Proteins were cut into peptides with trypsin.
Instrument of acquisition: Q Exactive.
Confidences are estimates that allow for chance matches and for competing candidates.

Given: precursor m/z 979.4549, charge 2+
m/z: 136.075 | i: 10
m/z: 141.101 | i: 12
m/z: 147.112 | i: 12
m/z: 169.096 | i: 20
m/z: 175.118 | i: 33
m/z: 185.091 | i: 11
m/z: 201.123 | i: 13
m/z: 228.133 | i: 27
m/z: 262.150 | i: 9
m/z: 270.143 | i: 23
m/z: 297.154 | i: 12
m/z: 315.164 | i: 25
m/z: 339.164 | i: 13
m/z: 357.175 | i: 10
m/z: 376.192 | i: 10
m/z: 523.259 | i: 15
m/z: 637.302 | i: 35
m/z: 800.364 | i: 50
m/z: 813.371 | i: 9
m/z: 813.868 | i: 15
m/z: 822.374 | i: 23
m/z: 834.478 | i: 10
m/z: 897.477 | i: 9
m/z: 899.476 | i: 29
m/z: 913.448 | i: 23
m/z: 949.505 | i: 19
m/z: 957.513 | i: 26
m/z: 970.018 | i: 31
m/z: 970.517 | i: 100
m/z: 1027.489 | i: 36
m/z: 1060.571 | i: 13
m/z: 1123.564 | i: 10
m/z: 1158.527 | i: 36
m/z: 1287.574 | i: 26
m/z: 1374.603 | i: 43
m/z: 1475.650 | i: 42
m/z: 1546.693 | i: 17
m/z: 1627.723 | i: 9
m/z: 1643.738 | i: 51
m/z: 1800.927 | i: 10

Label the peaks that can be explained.
175.12 (y1 +R), 262.15 (y2 +S), 376.19 (y3 +N), 523.26 (y4 +F), 637.30 (y5 +N), 913.45 (y7 +LY), 1027.49 (y8 +N), 1287.57 (y10 +EM), 1374.60 (y11 +S), 1475.65 (y12 +T), 1546.69 (y13 +A), 1643.74 (y14 +P), 822.37 (y14++), 228.13 (b3 +GGL), 315.16 (b4 +S), 813.37 (y14-H2O++), 813.87 (y14-NH3++), 297.15 (b4-H2O), 141.10 (int PA-CO), 169.10 (int PA), 185.09 (int SP), 201.12 (int LS), 270.14 (int PAT), 357.18 (int SPAT), 136.08 (Imm-Y)

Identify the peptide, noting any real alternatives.
1. GGLSPATSEMNLYNFNSR (prob. 99%)
Looks chimeric with: RPTELVSNPEFILGGATR, 2+, precursor 979.03. Ions: 834.48 (y8), 897.48 (b8), 1060.57 (y10), 1123.56 (b10)